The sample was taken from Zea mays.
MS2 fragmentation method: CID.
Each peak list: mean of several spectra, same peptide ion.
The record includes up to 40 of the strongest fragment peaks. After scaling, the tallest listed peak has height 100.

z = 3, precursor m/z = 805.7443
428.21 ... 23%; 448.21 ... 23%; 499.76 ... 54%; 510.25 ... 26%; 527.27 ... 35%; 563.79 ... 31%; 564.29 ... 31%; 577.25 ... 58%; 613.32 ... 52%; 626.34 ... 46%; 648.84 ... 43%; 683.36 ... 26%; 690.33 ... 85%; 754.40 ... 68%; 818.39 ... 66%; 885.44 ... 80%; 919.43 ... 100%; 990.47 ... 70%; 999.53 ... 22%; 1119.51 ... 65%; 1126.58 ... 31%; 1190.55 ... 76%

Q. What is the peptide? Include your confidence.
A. QIADVVGAMLQVAEATQLEDGTR
ID confidence: very high, 98%

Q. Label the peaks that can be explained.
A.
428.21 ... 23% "b4"; 448.21 ... 23% "y4"; 499.76 ... 54% "unknown"; 510.25 ... 26% "b5-17"; 527.27 ... 35% "b5"; 563.79 ... 31% "unknown"; 564.29 ... 31% "unknown"; 577.25 ... 58% "y5"; 613.32 ... 52% "unknown"; 626.34 ... 46% "b6"; 648.84 ... 43% "unknown"; 683.36 ... 26% "b7"; 690.33 ... 85% "y6"; 754.40 ... 68% "b8"; 818.39 ... 66% "y7"; 885.44 ... 80% "b9"; 919.43 ... 100% "y8"; 990.47 ... 70% "y9"; 999.53 ... 22% "unknown"; 1119.51 ... 65% "y10"; 1126.58 ... 31% "b11"; 1190.55 ... 76% "y11"

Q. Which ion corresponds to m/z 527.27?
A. The peak at m/z 527.27 is b5: the first 5 residues (QIADV), charge 1+.

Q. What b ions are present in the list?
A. b4, b5, b6, b7, b8, b9 and b11.

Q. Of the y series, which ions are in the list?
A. y4, y5, y6, y7, y8, y9, y10 and y11.

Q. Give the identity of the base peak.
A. m/z 919.43 = y8; the last 8 residues (TQLEDGTR), charge 1+.